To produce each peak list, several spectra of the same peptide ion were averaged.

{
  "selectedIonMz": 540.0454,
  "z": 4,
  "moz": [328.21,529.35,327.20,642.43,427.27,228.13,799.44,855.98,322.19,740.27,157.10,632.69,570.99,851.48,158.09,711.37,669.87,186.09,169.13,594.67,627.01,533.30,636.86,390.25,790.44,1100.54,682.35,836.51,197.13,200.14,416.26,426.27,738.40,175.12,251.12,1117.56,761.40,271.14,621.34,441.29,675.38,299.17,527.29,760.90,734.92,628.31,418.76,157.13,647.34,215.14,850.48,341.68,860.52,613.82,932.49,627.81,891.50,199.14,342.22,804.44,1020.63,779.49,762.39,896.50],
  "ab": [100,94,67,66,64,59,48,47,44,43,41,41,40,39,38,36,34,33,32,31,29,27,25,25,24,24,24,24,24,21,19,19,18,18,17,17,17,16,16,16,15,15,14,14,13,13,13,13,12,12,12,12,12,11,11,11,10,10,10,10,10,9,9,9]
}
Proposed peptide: GVNAIELM(+57.02)HDAIGHILQLR [favoured, 80%]; else GVNAIE(+57.02)LMHDAIGHILQLR [outside chance, 5%]; else GVNAIELMH(+57.02)DAIGHILQLR [outside chance, 5%]
Too few site-determining ions to place the modification firmly.
Marked peaks for the first candidate: 157.10 = b2, 158.09 = y1-NH3, 175.12 = y1, 271.14 = b3, 299.17 = NAI internal, 390.25 = y6++, 416.26 = y3, 418.76 = y7++, 529.35 = y4, 636.86 = y11++, 642.43 = y5, 779.49 = y6, 836.51 = y7, 1020.63 = y9

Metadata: Sample source (organism): Escherichia coli. Acquired with HCD fragmentation.